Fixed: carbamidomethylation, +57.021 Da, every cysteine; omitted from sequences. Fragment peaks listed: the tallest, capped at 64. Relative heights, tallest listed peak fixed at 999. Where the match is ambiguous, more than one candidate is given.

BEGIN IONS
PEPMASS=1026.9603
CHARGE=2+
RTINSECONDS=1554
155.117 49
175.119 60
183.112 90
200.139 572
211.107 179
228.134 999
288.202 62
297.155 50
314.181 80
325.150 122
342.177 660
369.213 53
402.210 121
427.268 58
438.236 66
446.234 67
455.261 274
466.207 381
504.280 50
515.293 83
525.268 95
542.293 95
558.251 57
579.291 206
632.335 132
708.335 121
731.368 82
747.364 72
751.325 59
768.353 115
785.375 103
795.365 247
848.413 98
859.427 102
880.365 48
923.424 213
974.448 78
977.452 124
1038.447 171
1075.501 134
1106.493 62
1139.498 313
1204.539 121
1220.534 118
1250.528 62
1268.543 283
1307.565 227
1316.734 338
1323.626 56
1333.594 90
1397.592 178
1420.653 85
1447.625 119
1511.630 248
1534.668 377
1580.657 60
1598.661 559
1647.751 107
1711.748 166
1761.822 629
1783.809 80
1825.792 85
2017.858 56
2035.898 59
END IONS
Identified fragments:
y4	466.21
y5	579.29
y6	708.34
y7	795.37
y8	923.42
y9	1038.45
y10	1139.50
y11	1268.54
y12	1397.59
y13	1511.63
y14	1598.66
y15	1711.75
y16	1825.79
b2	228.13
b3	342.18
b4	455.26
b5	542.29
b7	785.38
y4-CH4SO	402.21
y5-CH4SO	515.29
y7-CH4SO	731.37
y8-CH4SO	859.43
y9-CH4SO	974.45
y10-CH4SO	1075.50
y11-CH4SO	1204.54
y11-H2O	1250.53
y12-CH4SO	1333.59
y13-CH4SO	1447.63
y14-CH4SO	1534.67
y14-H2O	1580.66
y15-CH4SO	1647.75
b2-NH3	211.11
b3-NH3	325.15
b4-NH3	438.24
b5-NH3	525.27
b7-NH3	768.35
a2	200.14
a3	314.18
a4	427.27
ID: NLNLSNEETDQSEIRM[Oxidation]SG
P(correct): 99%
Lower-ranked matches: -
Calculated monoisotopic mass: 2051.9066 Da; Share of listed intensity explained: 74%; Cleavages seen: 13 of 17; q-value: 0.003; Neutral mass: 2051.906 Da; Order not shown by the fragments: N1-L2, R15-G18

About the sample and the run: The analysed material came from Homo sapiens. The sample was digested using trypsin. Setup: Q Exactive, HCD.